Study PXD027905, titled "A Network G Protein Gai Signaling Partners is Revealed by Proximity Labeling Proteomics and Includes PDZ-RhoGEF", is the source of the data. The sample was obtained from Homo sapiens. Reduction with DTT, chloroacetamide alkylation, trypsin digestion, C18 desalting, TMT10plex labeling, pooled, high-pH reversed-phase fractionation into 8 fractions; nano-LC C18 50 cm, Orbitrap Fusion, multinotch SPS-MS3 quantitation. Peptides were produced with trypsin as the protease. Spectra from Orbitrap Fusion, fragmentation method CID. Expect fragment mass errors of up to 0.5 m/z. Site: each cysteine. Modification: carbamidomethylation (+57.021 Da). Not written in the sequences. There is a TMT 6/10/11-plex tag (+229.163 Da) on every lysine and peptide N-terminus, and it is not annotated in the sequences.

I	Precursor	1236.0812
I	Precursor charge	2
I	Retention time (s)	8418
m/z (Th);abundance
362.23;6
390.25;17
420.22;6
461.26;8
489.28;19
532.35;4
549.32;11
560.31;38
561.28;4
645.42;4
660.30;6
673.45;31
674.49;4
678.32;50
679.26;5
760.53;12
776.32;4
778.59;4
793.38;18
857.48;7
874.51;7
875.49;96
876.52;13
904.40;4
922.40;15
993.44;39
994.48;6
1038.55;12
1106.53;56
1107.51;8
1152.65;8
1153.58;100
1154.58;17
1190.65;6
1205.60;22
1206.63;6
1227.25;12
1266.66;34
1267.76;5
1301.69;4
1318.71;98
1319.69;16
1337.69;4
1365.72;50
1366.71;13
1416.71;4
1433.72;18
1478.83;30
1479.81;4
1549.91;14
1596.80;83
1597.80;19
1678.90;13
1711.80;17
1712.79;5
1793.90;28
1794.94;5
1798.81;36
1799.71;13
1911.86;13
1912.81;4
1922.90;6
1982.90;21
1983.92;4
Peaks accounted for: 420.22 [y3], 549.32 [y4], 678.32 [y5], 793.38 [y6], 922.40 [y7], 993.44 [y8], 1106.53 [y9], 1205.60 [y10], 1318.71 [y11], 1433.72 [y12], 1596.80 [y13], 1711.80 [y14], 1798.81 [y15], 1911.86 [y16], 1982.90 [y17], 390.25 [b1], 489.28 [b2], 560.31 [b3], 673.45 [b4], 760.53 [b5], 875.49 [b6], 1038.55 [b7], 1153.58 [b8], 1266.66 [b9], 1365.72 [b10], 1478.83 [b11], 1549.91 [b12], 1678.90 [b13], 1793.90 [b14], 1922.90 [b15], 660.30 [y5-H2O], 776.32 [y6-NH3], 904.40 [y7-H2O], 1301.69 [y11-NH3], 1416.71 [y12-NH3], 857.48 [b6-H2O], 362.23 [a1], 461.26 [a2], 645.42 [a4], 1337.69 [a10], 1227.25 [precursor-H2O^2], 561.28 [b3 M+1], 674.49 [b4 M+1], 679.26 [y5 M+1], 876.52 [b6 M+1], 994.48 [y8 M+1], 1107.51 [y9 M+1], 1154.58 [b8 M+1], 1206.63 [y10 M+1], 1267.76 [b9 M+1], 1319.69 [y11 M+1], 1366.71 [b10 M+1], 1479.81 [b11 M+1], 1597.80 [y13 M+1], 1712.79 [y14 M+1], 1794.94 [b14 M+1], 1799.71 [y15 M+1], 1912.81 [y16 M+1], 1983.92 [y17 M+1]
Interpretation: CVALSDYDLVLAEDEEMNR
Probability: 99%
Modifications: only the fixed ones | Formula: C101[13C]4H168N25[15N]O38S2 | Theoretical neutral mass: 2470.1559 Da | Cleavages seen: 16 of 18 | Termini: one end was not made by the enzyme | Order taken from the database: M17-R19